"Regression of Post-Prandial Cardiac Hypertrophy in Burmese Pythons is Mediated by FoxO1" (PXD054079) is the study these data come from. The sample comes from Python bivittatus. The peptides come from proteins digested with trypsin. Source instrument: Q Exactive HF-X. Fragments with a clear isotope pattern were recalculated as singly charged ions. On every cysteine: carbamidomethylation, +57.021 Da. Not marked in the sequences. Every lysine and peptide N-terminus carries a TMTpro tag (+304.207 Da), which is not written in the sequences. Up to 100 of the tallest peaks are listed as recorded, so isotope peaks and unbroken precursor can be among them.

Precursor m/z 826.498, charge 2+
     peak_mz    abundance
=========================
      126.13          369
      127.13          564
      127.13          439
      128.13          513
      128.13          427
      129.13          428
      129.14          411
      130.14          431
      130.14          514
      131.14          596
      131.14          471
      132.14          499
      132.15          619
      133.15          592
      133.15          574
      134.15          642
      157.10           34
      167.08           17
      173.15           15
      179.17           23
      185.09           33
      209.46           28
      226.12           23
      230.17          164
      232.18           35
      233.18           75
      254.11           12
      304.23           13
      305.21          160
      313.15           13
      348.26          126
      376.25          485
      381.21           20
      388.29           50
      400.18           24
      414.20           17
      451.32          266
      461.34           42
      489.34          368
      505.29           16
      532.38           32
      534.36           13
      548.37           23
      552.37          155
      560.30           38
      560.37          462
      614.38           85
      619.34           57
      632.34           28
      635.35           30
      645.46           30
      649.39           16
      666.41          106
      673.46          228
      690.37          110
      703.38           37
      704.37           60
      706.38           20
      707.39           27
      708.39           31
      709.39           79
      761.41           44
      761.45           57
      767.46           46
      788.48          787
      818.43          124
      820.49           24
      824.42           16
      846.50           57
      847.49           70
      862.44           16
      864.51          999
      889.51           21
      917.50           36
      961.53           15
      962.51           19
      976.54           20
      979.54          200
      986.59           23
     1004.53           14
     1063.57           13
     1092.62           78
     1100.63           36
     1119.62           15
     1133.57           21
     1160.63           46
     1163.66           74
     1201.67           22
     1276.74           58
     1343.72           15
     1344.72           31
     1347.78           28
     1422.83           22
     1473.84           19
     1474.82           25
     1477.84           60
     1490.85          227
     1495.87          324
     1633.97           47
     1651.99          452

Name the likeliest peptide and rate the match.
ALAIDPTNTK (secure)

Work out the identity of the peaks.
[(864.51, "y5"), (788.48, "b5"), (134.15, "tag reporter"), (132.15, "tag reporter"), (131.14, "tag reporter"), (133.15, "tag reporter"), (133.15, "tag reporter"), (127.13, "tag reporter"), (130.14, "tag reporter"), (128.13, "tag reporter"), (132.14, "tag reporter"), (376.25, "b1"), (131.14, "tag reporter"), (560.37, "b3"), (1651.99, "p"), (127.13, "tag reporter"), (130.14, "tag reporter"), (129.13, "tag reporter"), (128.13, "tag reporter"), (129.14, "tag reporter"), (126.13, "tag reporter"), (489.34, "b2"), (451.32, "y1"), (673.46, "b4"), (979.54, "y6"), (305.21, "tag ion"), (552.37, "y2"), (348.26, "a1"), (666.41, "y3"), (1092.62, "y7"), (1163.66, "y8"), (847.49, "y5-NH3"), (1276.74, "y9"), (846.50, "y5-H2O"), (767.46, "y4"), (461.34, "a2"), (1100.63, "b8"), (532.38, "a3"), (645.46, "a4"), (986.59, "b7"), (1201.67, "b9"), (962.51, "y6-NH3"), (414.20, "int PTNT"), (649.39, "y3-NH3"), (961.53, "y6-H2O"), (313.15, "int PTN"), (534.36, "y2-H2O")]